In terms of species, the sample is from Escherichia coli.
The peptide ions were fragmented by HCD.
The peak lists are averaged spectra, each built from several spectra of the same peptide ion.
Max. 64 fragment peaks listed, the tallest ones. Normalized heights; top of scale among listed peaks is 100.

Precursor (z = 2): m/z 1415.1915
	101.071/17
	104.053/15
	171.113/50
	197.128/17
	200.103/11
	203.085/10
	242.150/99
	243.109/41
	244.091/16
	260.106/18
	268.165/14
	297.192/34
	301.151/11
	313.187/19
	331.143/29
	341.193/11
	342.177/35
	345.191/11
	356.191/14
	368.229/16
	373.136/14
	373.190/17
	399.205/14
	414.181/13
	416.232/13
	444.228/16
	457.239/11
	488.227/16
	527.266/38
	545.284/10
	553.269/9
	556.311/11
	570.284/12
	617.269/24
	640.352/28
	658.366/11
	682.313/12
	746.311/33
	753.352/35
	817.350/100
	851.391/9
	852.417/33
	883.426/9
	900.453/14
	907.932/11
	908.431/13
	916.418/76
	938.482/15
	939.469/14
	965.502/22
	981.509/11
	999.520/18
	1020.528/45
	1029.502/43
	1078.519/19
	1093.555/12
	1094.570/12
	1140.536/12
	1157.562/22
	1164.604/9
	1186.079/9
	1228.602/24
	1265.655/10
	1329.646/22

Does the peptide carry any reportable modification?
Yes, the peptide has oxidation on M4 and oxidation on M23.

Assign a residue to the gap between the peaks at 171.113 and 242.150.
That is a gap of 71.037, so it matches alanine (A) (residue mass 71.037).

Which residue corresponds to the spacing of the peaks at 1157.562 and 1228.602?
A residue mass of 71.037, that of alanine (A), matches the observed gap of 71.040.

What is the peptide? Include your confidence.
1. LGAM(ox)ATINQVIDQETAQLVAEEM(ox)GHK 0.98

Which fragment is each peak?
y7 817.350
b3 242.150
y8 916.418
b2 171.113
y9 1029.502
int(NQ) 243.109
int(NQV) 342.177
y7-CH4SO 753.352
y8-CH4SO 852.417
y6 746.311
y5 617.269
y11 1228.602
y10 1157.562
y12 1329.646
y9-CH4SO 965.502
y19 2+ 1078.519
int(AQL) 313.187
immonium Q 101.071
y4 488.227
int(DQ) 244.091
immonium M 104.053
int(INQ) 356.191
int(DQE) 373.136
y16 2+ 13C 908.431
y10-NH3 1140.536
y6-CH4SO 682.313
y10-CH4SO 13C 1094.570
y10-CH4SO 1093.555
int(TINQ) 457.239
int(TAQ) 301.151
int(AQ) 200.103
y3 341.193
y16 2+ 907.932
y12-CH4SO 1265.655
y15 2+ 851.391
y11-CH4SO 1164.604
y5-CH4SO 553.269

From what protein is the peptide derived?
Translation initiation factor IF-2 (infB, P0A705), residues 339 to 364.

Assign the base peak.
The ion observed at m/z 817.350 is y7. It represents the last 7 residues (AEEMGHK), charge 1+.

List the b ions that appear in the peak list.
b2 and b3.